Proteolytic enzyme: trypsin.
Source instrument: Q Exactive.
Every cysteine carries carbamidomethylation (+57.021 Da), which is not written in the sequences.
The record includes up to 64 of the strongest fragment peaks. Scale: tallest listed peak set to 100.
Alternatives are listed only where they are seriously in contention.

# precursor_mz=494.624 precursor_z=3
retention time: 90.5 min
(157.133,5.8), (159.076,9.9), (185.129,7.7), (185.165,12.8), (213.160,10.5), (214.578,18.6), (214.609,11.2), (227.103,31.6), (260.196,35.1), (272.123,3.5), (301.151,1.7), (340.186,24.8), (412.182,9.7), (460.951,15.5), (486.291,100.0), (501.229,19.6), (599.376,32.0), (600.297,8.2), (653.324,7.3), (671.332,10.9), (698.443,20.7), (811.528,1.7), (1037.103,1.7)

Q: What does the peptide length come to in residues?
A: The peptide is 15 residues long.

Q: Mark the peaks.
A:
260.196 → y2
486.291 → y4
599.376 → y5
698.443 → y6
811.528 → y7
159.076 → b2
301.151 → b4
501.229 → b6
600.297 → b7
671.332 → b8
412.182 → b5-H2O
653.324 → b8-H2O
157.133 → AL-CO internal
185.129 → AL internal
185.165 → LV-CO internal
213.160 → LV internal
227.103 → PE internal
272.123 → AAQ(deam) internal
340.186 → LPE internal

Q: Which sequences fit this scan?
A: TGAAQ(deam)AVALVLPELK
ID confidence: strong

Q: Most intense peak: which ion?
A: The ion observed at m/z 486.291 is y4. It represents the last 4 residues (PELK), charge 1+.